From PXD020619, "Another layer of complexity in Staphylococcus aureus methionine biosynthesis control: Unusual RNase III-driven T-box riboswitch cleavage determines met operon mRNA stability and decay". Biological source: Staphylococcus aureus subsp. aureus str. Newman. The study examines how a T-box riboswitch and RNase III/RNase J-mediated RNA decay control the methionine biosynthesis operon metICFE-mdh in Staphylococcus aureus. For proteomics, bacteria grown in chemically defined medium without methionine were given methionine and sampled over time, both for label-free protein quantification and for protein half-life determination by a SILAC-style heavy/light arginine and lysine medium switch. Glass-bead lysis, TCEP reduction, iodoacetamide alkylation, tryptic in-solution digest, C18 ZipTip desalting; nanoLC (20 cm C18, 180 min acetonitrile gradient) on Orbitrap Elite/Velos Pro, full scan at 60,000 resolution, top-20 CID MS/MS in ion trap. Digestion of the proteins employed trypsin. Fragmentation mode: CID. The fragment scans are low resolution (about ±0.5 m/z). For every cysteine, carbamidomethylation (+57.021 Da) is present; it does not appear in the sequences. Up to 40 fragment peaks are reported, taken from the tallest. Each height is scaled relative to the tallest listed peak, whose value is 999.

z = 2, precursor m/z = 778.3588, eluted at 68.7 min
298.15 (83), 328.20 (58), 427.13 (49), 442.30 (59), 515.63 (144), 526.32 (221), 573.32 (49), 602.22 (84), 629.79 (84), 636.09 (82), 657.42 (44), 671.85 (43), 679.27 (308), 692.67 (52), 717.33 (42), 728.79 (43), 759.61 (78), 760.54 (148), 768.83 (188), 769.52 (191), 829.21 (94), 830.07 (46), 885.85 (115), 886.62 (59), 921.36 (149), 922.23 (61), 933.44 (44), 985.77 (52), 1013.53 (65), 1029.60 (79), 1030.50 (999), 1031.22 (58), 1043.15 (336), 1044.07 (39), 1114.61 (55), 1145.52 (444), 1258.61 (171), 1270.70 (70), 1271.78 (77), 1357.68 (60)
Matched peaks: 442.30 -> y3 +PCR(+10.01) | 602.22 -> y4 +C | 717.33 -> y5 +D | 933.44 -> y7 +SE | 1030.50 -> y8 +P | 515.63 -> y8^2 | 1145.52 -> y9 +D | 573.32 -> y9^2 | 1258.61 -> y10 +L | 629.79 -> y10^2 | 1357.68 -> y11 +V | 679.27 -> y11^2 | 298.15 -> b3 +VVV | 526.32 -> b5 +LD | 1114.61 -> b10 | 328.20 -> y2-NH3 | 1013.53 -> y8-NH3 | 769.52 -> p-H2O^2
ID: VVVLDPSEDCPCR(+10.01), probability 99%
Mods: a heavy SILAC label on R13; Elemental formula: C57[13C]6H104N14[15N]4O23S2; Theoretical neutral mass: 1554.7046 Da; Mass error: -1.0 ppm; Share of listed intensity explained: 62%; From protein: N5-carboxyaminoimidazole ribonucleotide synthase (purK, Q99V32); Observed mass: 1554.703 Da; Order taken from the database: S7-E8, P11-R13